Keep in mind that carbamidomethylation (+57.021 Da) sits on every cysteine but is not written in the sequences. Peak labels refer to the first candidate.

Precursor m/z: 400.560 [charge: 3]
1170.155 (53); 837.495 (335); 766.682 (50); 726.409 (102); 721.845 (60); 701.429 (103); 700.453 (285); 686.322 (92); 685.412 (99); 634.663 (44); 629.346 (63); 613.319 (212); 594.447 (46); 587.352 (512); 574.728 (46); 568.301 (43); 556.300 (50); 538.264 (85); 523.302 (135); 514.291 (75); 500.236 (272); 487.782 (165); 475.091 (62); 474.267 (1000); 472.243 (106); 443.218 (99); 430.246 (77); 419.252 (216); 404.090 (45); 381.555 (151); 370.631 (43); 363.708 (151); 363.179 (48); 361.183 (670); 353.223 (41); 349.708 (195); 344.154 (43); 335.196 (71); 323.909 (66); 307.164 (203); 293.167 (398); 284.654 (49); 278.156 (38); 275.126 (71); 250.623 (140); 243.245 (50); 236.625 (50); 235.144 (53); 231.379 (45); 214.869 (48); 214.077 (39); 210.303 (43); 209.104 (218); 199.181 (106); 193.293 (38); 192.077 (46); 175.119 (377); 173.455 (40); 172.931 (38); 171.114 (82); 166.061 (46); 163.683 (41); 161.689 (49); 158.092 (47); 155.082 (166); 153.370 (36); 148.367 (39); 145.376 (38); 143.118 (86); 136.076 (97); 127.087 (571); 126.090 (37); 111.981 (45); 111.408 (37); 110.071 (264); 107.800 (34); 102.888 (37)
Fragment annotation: {"175.119": "y1 +R", "361.183": "y3 +GE", "474.267": "y4 +L", "587.352": "y5 +L", "837.495": "y7 +HL", "419.252": "y7++", "487.782": "y8++ +H", "523.302": "y9++ +A", "381.555": "y10+++ +P", "155.082": "b2 +GP", "363.179": "b4 +AH", "500.236": "b5 +H", "250.623": "b5++", "613.319": "b6 +L", "307.164": "b6++", "726.409": "b7 +L", "363.708": "b7++", "158.092": "y1-NH3", "344.154": "y3-NH3", "514.291": "y9-H2O++", "127.087": "a2", "472.243": "a5", "143.118": "int. LG-CO", "171.114": "int. LG", "209.104": "int. AH", "275.126": "int. HH", "443.218": "int. PAHH", "556.300": "int. PAHHL", "110.071": "immonium H"}
Hits:
1. GPAHHLLLGER (99%)
Mods: none
Elemental formula: C53H86N18O14
Theoretical neutral mass: 1198.6571 Da
Backbone bonds with an ion: 9 of 10
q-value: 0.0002
Protein match: Nicotinate-nucleotide pyrophosphorylase [carboxylating] (Qprt, Q91X91)
Position in protein: 92-102
Residues the ladder does not order: G9-E10

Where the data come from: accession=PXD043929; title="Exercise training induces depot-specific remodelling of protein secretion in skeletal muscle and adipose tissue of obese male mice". Species: Mus musculus. Whole EDL and soleus muscles or 20-30 mg adipose explants incubated 4 h in carbogenated serum-free EX-CELL 325 PF CHO medium; medium centrifuged 300 x g and supernatant analysed by LC-MS/MS on LTQ Orbitrap Elite or Q Exactive HF. Digest: trypsin.